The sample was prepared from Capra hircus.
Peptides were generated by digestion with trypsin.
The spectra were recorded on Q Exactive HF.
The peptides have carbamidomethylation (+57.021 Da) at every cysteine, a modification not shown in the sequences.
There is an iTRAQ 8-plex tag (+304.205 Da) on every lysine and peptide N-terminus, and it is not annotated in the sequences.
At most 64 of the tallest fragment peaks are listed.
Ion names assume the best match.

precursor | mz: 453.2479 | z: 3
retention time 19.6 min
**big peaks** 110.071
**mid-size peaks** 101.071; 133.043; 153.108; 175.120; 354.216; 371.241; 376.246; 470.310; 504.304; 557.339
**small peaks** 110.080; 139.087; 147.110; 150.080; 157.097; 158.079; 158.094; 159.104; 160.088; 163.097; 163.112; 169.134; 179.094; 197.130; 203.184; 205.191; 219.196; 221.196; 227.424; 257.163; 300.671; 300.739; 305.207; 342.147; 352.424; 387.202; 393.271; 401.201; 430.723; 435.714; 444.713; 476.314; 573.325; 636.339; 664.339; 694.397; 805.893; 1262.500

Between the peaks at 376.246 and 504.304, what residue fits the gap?
Gap 128.058: glutamine (Q), residue mass 128.059.

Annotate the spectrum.
175.120 is y1 +R | 371.241 is y3 +PV | 470.310 is y4 +V | 557.339 is y5 +S | 694.397 is y6 +H | 376.246 is b1 +A | 504.304 is b2 +Q | 664.339 is b3 +C | 401.201 is b4^2+ +H | 444.713 is b5^2+ +S | 158.094 is y1-17 | 257.163 is y2-17 | 354.216 is y3-17 | 435.714 is b5-18^2+ | 476.314 is a2 | 636.339 is a3 | 169.134 is internal-VP-28 | 197.130 is internal-VP | 101.071 is Q immonium | 110.071 is H immonium | 133.043 is C(cam) immonium

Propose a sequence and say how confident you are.
AQCHSVPVR
Match probability: 0.99

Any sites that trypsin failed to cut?
None present.

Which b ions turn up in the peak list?
b1, b2, b3, b4 and b5.

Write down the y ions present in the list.
y1, y3, y4, y5 and y6.

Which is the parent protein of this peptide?
t-plasminogen activator (PLAT, A0A8C2RZ03), residues 149 to 157.